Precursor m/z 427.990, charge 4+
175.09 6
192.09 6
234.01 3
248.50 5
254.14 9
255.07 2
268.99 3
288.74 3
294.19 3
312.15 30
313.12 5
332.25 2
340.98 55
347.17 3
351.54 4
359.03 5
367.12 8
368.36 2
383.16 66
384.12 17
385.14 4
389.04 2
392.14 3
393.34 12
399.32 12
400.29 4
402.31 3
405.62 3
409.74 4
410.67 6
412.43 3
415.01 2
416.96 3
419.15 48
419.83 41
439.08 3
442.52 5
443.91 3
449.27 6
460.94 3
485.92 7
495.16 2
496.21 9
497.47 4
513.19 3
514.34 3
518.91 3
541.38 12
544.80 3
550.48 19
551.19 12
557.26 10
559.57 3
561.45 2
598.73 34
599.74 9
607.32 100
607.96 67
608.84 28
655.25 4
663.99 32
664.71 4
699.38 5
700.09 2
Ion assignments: 175.09 y1 +R, 312.15 y2 +H, 383.16 y3 +A, 496.21 y4 +I, 557.26 y9^2, 607.96 y10^2 +T, 254.14 b2 +RP, 495.16 b4 +LQ, 550.48 b9^2, 607.32 b10^2 +N, 663.99 b11^2 +I, 699.38 b12^2 +A, 541.38 b9-H2O^2, 384.12 y3 iso1
Assignment: RPLQTSRPYNIAHR (prob. 99%)
Calculated monoisotopic mass: 1707.9281 Da | Neutral mass: 1707.931 Da | Order taken from the database: R1-P2, L3-Q4, S6-Y9

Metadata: Digest: trypsin. Fragment ions were generated by CID. Fragments were measured at unit resolution, so match them within 0.5 m/z.